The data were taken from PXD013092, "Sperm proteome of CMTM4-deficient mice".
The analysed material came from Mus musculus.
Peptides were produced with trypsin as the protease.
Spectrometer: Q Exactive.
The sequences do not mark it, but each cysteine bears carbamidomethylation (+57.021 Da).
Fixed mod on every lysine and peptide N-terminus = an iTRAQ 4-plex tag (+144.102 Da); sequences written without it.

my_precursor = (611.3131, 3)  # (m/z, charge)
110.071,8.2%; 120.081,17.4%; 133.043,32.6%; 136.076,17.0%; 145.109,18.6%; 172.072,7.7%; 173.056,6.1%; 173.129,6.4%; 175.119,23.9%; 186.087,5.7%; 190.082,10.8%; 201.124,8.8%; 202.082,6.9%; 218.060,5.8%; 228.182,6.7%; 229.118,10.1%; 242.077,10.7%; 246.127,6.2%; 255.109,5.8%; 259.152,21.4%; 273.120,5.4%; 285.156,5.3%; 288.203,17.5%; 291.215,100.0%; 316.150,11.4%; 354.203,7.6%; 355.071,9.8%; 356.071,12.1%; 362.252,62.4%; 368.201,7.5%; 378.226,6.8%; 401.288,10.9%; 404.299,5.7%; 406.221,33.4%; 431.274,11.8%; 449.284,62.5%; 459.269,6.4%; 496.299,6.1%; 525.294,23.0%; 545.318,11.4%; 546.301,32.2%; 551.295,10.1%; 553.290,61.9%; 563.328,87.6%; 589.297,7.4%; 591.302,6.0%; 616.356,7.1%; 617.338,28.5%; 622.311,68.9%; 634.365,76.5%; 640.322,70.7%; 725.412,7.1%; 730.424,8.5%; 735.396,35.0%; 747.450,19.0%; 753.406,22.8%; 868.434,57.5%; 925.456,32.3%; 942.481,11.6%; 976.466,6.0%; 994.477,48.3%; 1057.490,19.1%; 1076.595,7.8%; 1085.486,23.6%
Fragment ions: 291.215 y1 +K; 362.252 y2 +A; 449.284 y3 +S; 563.328 y4 +N; 634.365 y5 +A; 747.450 y6 +L; 259.152 b1 +N; 406.221 b2 +F; 553.290 b3 +F; 640.322 b4 +S; 753.406 b5 +L; 868.434 b6 +D; 925.456 b7 +G; 1085.486 b8 +C; 431.274 y3-H2O; 545.318 y4-H2O; 546.301 y4-NH3; 616.356 y5-H2O; 617.338 y5-NH3; 730.424 y6-NH3; 622.311 b4-H2O; 735.396 b5-H2O; 378.226 a2; 525.294 a3; 725.412 a5; 1057.490 a8; 173.056 DG internal; 173.129 SL-CO internal; 186.087 AN internal; 201.124 SL internal; 202.082 NS internal; 218.060 GC internal; 229.118 LD internal; 255.109 ANS-H2O internal; 273.120 ANS internal; 316.150 SLD internal; 120.081 immonium F; 133.043 immonium C(cam); 145.109 cleaved tag
Match: NFFSLDGCLANSAK
Confidence: 99%
Modifications: only the fixed ones
Elemental formula: C75[13C]6H126N20[15N]2O24S
Monoisotopic mass: 1830.9178 Da
Backbone bonds with an ion: 13 of 13
Neutral mass: 1830.917 Da
Order not shown by the fragments: none